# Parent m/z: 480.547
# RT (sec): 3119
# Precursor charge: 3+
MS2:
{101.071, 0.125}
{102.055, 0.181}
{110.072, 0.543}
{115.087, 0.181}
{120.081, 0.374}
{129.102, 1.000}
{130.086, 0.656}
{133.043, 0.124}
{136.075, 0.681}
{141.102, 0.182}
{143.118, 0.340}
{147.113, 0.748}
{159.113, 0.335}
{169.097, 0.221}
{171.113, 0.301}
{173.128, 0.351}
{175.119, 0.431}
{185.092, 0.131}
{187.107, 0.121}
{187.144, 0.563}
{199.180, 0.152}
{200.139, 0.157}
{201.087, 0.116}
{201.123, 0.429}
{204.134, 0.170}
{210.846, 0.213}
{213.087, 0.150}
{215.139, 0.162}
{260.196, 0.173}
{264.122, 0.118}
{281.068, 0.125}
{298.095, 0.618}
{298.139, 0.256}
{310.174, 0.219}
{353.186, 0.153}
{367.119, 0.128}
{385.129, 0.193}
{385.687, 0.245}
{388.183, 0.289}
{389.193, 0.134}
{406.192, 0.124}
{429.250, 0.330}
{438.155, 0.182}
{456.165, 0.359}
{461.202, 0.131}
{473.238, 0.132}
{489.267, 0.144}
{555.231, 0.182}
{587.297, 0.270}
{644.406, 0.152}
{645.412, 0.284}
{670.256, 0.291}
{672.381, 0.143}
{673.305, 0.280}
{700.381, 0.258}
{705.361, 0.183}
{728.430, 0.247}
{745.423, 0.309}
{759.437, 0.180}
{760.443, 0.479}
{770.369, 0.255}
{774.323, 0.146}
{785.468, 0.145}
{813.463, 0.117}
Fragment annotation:
147.113: y1
310.174: y2
473.238: y3
770.369: y6
385.687: y6²⁺
298.095: b2
385.129: b3
456.165: b4
555.231: b5
670.256: b6
129.102: y1-H2O
130.086: y1-NH3
367.119: b3-H2O
438.155: b4-H2O
133.043: a1
298.139: internal PAE
461.202: internal PAEY
102.055: imm(E)
110.072: imm(H)
136.075: imm(Y)
Candidate peptides:
1) C[Carbamidomethyl]HSAVDPAEYYK [confident, 99%]
Modifications: carbamidomethylation on C1
Calculated monoisotopic mass: 1438.6187 Da
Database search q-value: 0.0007

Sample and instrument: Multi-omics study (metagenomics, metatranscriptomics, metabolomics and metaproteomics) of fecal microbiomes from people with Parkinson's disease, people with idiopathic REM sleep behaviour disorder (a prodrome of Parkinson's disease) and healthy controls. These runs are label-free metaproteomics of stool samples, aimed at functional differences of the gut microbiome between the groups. The sample: organism: human gut metagenome; material: feces. The peptides come from proteins digested with trypsin. Instrument used: Q Exactive HF.